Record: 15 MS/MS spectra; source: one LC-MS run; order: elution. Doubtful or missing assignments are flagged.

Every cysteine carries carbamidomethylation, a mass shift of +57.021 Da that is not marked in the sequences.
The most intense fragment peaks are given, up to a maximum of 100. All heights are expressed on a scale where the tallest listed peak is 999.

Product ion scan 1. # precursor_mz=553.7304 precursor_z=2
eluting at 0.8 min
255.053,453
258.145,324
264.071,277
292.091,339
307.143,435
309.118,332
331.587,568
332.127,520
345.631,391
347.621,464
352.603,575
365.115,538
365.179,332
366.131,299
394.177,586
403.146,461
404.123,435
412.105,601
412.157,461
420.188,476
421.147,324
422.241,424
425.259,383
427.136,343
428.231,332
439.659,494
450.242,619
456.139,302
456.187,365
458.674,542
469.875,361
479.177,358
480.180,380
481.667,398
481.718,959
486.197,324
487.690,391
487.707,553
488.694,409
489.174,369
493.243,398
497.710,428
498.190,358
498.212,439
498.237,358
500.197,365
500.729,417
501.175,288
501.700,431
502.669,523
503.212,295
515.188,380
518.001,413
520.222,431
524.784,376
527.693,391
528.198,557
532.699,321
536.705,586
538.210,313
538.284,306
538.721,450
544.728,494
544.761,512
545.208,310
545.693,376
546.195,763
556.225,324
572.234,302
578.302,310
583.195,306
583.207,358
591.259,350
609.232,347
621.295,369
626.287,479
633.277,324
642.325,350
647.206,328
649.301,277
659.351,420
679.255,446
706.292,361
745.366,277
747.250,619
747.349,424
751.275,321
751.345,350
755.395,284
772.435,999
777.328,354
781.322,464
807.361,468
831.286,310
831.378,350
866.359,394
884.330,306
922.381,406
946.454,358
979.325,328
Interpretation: NPNCQVSCK
Estimated confidence: 0.70
Lower-ranked matches: something unlisted - 0.30
Fragment annotation: 307.143 (y2), 309.118 (b3-NH3), 394.177 (y3), 487.707 (y8-H2O(2+)), 493.243 (y4), 544.728 (prec-H2O(2+)), 621.295 (y5), 781.322 (y6)

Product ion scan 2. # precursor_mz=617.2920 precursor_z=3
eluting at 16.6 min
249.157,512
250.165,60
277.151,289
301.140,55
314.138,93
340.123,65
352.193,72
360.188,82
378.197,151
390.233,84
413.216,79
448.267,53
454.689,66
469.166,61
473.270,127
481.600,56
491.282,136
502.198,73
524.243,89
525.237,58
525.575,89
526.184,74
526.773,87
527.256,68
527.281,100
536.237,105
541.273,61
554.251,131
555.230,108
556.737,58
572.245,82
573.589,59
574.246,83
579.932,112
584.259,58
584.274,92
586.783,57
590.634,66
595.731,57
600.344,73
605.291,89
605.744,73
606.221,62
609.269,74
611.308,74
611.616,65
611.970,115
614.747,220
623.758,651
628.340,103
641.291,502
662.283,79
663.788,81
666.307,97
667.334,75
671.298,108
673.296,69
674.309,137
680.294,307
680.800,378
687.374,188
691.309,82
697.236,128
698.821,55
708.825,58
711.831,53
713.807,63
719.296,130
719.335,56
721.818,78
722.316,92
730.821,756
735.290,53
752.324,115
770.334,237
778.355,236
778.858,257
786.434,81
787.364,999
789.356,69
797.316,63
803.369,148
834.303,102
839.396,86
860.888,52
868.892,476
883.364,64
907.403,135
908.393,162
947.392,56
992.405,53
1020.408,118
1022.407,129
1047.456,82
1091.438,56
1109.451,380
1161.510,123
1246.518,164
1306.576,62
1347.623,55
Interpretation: no reliable match

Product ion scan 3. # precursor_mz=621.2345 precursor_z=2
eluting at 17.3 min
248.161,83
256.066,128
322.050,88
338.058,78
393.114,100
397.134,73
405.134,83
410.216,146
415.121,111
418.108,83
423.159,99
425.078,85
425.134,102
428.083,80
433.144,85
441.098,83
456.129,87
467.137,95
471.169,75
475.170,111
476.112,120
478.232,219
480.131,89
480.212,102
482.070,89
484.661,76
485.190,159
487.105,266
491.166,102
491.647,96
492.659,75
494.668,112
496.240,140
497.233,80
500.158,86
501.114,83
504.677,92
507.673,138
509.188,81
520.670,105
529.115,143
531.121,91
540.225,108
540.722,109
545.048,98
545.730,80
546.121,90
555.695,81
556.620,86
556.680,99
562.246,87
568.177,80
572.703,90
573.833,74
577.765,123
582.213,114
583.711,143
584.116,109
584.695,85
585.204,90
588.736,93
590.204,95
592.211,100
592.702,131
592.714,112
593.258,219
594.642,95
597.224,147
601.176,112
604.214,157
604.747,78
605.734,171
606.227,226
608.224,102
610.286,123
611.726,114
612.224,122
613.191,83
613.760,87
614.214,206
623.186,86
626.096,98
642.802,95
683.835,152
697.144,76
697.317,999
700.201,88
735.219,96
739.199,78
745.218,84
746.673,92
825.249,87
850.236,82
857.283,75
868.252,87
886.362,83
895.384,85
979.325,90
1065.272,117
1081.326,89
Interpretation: no confident match

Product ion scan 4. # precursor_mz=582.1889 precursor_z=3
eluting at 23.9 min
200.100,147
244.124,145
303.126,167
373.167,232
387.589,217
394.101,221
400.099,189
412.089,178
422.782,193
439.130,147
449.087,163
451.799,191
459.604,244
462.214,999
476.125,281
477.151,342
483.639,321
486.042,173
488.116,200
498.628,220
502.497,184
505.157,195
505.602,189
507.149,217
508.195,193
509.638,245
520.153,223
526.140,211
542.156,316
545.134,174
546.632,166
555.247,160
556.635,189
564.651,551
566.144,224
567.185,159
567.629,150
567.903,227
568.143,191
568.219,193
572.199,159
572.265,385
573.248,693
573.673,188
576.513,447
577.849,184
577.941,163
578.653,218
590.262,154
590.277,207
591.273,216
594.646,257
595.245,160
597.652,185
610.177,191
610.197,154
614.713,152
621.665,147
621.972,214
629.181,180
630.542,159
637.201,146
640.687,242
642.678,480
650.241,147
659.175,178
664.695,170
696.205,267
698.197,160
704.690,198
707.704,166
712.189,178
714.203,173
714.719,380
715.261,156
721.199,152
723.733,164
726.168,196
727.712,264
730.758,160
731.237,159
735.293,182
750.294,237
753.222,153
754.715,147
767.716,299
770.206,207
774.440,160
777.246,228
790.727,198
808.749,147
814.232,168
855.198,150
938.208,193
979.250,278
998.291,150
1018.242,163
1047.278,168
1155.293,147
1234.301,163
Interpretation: unassigned

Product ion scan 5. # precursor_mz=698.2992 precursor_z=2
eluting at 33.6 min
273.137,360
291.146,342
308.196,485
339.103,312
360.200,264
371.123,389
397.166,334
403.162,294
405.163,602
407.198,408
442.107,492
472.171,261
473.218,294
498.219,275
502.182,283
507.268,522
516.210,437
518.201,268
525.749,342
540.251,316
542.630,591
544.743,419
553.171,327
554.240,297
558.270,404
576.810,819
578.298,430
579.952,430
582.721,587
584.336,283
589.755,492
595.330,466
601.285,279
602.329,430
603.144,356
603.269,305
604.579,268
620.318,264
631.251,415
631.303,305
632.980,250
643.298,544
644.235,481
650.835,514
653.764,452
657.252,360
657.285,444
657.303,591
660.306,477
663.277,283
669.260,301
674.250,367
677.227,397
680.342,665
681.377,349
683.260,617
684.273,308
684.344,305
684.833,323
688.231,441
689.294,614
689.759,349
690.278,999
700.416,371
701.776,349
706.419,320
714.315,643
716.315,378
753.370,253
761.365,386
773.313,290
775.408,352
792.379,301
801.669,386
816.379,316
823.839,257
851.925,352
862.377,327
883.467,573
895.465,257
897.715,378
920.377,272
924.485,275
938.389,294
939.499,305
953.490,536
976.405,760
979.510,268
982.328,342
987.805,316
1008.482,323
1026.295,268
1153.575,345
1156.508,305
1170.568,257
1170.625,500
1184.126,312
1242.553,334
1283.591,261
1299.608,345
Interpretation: no peptide assigned

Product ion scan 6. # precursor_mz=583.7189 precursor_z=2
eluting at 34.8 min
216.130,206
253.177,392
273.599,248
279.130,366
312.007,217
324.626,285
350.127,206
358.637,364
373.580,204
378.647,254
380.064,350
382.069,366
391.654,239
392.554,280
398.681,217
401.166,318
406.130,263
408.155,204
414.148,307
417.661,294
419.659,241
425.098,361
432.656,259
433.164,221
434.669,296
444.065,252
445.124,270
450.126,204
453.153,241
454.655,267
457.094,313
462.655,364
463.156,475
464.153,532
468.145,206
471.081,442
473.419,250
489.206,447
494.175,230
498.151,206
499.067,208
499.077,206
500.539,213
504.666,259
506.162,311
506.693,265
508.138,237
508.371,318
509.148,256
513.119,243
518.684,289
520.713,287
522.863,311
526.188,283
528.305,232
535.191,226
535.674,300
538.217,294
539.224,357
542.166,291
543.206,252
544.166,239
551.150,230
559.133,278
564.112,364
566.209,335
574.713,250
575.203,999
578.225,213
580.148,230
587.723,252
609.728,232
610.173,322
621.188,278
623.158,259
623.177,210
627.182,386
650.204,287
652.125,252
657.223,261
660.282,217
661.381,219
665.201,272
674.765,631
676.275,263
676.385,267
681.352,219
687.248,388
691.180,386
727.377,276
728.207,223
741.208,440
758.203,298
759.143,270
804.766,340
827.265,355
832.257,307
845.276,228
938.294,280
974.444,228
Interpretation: none found

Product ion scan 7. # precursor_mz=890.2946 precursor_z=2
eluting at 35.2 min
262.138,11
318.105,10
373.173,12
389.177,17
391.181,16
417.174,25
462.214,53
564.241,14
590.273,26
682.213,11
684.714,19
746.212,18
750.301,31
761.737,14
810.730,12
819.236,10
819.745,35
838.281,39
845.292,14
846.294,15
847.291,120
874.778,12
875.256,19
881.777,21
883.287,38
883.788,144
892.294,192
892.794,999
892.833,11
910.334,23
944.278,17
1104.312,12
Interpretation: unknown

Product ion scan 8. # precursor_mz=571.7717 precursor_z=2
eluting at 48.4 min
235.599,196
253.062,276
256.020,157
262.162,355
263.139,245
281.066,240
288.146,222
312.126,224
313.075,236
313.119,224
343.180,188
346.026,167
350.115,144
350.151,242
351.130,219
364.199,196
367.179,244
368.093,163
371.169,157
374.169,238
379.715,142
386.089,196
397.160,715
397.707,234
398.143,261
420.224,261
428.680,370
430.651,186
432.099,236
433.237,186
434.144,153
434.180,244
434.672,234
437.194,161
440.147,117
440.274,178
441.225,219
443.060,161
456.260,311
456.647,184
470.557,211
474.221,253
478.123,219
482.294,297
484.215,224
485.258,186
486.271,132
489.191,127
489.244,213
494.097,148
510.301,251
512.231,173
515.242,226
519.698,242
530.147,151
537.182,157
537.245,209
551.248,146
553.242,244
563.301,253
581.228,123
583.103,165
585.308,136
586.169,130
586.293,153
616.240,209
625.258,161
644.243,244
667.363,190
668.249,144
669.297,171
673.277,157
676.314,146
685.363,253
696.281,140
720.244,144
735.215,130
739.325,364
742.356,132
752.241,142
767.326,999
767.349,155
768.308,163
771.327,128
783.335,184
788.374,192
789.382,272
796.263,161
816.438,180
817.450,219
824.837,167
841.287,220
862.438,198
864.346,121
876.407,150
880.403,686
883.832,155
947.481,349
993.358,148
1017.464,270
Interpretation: no peptide assigned

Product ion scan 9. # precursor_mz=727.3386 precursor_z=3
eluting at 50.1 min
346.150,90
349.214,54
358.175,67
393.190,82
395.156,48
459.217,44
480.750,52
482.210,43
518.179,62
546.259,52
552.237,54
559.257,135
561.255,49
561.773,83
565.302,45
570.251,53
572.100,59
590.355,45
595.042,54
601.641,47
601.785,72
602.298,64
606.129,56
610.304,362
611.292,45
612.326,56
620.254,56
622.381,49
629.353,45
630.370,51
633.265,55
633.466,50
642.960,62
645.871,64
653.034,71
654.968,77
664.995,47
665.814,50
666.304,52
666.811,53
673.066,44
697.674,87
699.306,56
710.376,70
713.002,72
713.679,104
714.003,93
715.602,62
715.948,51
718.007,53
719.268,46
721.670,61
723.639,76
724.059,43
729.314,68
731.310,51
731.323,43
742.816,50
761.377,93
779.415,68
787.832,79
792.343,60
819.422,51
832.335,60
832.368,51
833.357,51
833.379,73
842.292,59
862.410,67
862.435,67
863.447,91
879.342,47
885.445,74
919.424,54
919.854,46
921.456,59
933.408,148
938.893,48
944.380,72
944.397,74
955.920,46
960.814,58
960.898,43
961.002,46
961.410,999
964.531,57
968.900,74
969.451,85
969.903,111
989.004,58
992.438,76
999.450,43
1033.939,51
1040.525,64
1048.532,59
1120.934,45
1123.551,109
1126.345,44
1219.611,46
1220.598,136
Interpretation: none found

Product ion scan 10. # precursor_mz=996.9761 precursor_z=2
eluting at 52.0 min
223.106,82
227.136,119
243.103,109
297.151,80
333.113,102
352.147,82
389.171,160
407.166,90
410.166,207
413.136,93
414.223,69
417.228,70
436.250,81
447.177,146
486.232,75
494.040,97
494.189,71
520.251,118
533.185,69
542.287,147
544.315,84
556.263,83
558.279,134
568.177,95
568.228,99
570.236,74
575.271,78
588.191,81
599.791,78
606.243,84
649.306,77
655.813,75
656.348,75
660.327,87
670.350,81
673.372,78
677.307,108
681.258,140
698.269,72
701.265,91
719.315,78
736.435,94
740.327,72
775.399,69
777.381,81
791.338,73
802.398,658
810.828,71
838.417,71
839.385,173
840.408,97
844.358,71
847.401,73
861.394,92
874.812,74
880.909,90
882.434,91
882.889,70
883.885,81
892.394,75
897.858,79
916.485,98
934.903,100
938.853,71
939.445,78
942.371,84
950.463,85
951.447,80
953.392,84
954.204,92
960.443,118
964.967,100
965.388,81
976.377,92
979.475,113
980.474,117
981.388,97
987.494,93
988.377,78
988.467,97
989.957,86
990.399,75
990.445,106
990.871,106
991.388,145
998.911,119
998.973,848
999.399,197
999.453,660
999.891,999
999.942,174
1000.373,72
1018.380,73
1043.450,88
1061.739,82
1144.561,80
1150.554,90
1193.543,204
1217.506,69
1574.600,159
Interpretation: unidentified

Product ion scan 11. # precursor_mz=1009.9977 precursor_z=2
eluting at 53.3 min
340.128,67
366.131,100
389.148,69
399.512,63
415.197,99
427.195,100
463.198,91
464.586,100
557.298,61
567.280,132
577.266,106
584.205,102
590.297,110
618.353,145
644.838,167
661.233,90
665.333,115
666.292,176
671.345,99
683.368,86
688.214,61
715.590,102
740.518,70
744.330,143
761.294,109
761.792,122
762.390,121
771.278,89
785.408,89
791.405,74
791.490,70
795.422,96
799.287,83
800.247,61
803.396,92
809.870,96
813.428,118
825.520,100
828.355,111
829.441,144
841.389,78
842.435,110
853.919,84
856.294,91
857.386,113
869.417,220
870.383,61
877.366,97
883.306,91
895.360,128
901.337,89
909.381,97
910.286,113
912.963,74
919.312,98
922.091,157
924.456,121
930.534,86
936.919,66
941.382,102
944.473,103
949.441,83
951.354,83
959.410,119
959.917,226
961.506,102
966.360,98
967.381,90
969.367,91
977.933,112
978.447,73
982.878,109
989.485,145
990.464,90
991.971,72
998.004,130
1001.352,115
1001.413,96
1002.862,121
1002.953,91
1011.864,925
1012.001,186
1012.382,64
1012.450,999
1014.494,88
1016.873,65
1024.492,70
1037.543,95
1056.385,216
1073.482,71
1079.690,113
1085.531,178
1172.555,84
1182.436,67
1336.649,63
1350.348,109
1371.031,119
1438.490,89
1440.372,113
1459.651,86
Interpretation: not identified

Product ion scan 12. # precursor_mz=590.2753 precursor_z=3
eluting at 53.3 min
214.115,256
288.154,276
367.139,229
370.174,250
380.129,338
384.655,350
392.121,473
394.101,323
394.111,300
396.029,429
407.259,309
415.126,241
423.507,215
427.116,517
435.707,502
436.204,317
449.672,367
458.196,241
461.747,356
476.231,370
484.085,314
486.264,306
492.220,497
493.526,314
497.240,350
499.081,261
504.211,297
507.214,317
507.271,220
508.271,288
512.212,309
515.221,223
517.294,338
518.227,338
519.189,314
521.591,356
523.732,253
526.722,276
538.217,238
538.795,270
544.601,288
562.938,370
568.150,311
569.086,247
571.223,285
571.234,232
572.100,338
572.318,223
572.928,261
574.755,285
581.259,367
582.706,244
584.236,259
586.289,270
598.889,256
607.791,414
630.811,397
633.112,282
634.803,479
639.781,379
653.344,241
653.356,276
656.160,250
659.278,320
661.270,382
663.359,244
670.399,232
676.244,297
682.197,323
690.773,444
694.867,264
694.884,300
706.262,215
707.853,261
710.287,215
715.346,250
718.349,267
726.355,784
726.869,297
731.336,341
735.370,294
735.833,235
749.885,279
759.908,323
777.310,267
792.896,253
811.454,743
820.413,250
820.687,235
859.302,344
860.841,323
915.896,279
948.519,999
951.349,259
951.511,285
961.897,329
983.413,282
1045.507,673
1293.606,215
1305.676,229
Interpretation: no peptide assigned

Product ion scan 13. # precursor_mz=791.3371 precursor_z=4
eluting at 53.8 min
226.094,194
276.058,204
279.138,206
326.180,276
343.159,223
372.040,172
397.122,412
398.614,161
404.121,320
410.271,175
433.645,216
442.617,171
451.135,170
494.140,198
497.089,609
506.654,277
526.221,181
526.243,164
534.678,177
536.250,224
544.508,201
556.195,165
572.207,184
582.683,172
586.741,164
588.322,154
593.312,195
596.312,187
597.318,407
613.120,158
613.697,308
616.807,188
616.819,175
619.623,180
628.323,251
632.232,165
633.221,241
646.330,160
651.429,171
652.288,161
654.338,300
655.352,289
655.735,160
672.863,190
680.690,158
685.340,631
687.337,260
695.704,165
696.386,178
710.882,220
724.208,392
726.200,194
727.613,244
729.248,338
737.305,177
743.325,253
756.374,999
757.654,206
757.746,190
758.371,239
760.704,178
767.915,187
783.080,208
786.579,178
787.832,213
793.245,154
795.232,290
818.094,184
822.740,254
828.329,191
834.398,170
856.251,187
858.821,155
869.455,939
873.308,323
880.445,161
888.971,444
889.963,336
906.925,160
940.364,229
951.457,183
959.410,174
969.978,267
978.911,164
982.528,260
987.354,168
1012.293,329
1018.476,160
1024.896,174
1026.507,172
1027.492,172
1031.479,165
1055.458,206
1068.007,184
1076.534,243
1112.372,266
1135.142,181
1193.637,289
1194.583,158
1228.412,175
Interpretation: unassigned

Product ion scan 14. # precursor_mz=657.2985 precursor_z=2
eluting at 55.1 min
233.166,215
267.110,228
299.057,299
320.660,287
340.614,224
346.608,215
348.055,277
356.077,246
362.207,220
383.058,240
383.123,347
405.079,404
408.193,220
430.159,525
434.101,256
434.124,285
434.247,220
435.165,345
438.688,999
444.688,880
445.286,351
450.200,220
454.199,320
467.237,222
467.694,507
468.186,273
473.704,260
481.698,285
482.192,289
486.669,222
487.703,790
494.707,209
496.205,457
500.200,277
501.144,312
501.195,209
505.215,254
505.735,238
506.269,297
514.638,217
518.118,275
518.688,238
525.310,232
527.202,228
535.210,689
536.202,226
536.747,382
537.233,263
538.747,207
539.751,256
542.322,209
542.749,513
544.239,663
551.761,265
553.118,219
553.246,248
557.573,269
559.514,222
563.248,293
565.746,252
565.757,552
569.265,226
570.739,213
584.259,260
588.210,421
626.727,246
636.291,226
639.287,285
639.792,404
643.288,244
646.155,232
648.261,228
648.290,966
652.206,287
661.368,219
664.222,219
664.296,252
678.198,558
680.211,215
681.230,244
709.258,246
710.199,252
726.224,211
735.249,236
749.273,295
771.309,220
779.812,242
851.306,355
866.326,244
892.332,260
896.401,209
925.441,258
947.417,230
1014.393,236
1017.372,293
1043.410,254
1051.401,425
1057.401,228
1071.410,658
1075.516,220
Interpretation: no confident match

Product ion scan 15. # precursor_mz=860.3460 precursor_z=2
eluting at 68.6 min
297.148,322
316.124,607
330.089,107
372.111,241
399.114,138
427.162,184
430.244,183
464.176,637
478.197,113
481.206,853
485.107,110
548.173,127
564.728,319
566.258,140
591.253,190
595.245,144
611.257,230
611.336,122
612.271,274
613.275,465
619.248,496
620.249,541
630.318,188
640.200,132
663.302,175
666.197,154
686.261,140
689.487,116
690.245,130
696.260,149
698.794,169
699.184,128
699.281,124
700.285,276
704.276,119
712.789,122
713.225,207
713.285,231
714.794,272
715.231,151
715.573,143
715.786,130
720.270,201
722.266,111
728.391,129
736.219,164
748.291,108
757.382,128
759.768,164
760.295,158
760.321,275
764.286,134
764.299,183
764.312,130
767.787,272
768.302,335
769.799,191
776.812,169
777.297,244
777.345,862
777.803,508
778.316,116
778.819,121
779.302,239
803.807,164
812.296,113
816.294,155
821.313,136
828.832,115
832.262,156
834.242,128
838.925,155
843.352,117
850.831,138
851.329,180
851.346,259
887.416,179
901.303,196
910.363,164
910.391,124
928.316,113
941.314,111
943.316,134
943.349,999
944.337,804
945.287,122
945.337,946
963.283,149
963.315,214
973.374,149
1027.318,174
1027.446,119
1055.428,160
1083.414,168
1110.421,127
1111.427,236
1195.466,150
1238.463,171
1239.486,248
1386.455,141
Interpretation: no confident match

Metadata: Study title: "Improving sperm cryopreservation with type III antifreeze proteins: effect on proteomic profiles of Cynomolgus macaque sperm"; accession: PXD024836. The sample: organism: Macaca fascicularis; material: sperm. Proteins were proteolysed with trypsin. The experiment used timsTOF Pro as its mass spectrometer.